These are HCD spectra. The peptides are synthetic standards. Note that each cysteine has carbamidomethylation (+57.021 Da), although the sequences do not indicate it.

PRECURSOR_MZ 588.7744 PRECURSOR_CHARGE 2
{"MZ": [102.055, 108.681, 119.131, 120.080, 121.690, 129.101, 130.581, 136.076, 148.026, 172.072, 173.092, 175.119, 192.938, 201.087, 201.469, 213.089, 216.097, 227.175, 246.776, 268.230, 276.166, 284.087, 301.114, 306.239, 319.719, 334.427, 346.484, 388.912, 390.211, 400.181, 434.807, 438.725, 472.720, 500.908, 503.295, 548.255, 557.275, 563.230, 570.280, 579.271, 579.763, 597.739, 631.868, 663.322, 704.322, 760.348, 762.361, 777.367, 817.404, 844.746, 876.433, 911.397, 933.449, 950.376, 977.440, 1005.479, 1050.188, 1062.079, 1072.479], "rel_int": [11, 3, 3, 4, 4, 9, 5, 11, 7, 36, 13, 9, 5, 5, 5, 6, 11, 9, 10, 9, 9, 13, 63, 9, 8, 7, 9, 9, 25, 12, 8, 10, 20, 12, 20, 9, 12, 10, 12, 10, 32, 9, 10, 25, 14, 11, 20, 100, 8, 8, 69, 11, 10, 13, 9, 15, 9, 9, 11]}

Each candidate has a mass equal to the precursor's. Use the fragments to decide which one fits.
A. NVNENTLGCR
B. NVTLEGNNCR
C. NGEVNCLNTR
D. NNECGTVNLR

Pick C, NGEVNCLNTR.

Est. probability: 99%
Labelled peaks: 777.37 is y_6, 876.43 is y_7, 301.11 is b_3, 172.07 is b_2, 579.76 is precursor-H2O++, 390.21 is y_3, 663.32 is y_5, 503.30 is y_4, 1005.48 is y_8, 284.09 is b_3-NH3, 400.18 is b_4, 760.35 is y_6-NH3, 216.10 is int(NT), 102.06 is imm(E), 438.73 is y_7++, 276.17 is y_2, 175.12 is y_1